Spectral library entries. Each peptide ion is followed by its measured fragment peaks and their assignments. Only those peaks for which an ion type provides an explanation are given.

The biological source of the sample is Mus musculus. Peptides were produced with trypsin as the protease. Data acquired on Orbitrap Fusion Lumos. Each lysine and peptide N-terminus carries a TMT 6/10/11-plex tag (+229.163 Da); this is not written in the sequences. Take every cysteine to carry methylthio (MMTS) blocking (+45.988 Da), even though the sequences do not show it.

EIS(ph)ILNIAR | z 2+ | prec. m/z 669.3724
175.119 65 y1
229.129 17 y2-NH3
230.170 56 tag ion
331.218 23 a1
359.212 57 b1
472.296 22 b2
473.282 17 y4
541.318 48 b3-H3PO4
586.366 18 y5
620.384 999 p-H3PO4++
654.402 51 b4-H3PO4
699.450 29 y6
767.485 33 b5-H3PO4
768.472 27 y7-H3PO4
881.532 67 b6-H3PO4
979.505 13 b6
994.611 21 b7-H3PO4
1065.644 17 b8-H3PO4
Certainty: 0.99